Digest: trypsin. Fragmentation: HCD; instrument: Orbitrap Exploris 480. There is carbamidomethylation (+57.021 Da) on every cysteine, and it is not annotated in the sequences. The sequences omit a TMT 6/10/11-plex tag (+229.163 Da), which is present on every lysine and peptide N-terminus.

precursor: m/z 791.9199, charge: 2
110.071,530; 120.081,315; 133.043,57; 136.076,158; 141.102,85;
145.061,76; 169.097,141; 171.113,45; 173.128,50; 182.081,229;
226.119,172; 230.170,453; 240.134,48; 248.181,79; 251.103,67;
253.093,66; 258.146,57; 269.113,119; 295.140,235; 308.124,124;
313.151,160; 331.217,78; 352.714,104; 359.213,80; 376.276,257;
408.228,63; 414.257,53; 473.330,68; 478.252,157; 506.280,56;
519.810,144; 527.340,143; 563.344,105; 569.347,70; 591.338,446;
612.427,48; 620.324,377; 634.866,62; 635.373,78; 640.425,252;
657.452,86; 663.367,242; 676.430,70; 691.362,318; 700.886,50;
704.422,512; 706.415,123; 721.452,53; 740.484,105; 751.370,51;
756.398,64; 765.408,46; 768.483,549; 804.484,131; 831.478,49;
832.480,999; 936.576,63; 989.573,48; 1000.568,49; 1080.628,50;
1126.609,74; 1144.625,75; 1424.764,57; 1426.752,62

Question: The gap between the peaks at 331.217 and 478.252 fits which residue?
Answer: A residue mass of 147.035, that of methionine (M) with oxidation, matches the observed gap of 147.035.

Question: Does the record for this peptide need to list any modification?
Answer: Yes, the peptide bears oxidation on M2.

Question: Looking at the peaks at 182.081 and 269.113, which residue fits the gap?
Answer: A difference of 87.032 is observed; it matches serine (S), residue mass 87.032.

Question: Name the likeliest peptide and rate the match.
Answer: TM(ox)LLQPAGSLGSY
Confidence: high, 99%
Next best: none in contention

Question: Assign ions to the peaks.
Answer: 182.08: y1 +Y | 269.11: y2 +S | 331.22: b1 +T | 478.25: b2 +M(ox) | 591.34: b3 +L | 704.42: b4 +L | 832.48: b5 +Q | 1000.57: b7 +PA | 1144.63: b9 +GS | 251.10: y2-H2O | 308.12: y3-H2O | 414.26: b2-CH4SO | 527.34: b3-CH4SO | 640.43: b4-CH4SO | 768.48: b5-CH4SO | 936.58: b7-CH4SO | 1080.63: b9-CH4SO | 1126.61: b9-H2O | 563.34: a3 | 676.43: a4 | 804.48: a5 | 226.12: internal-PAG | 240.13: internal-GSL-H2O | 258.15: internal-GSL | 313.15: internal-PAGS | 136.08: imm Y | 230.17: whole tag

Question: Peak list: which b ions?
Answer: b1, b2, b3, b4, b5, b7 and b9.

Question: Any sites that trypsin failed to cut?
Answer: No missed sites.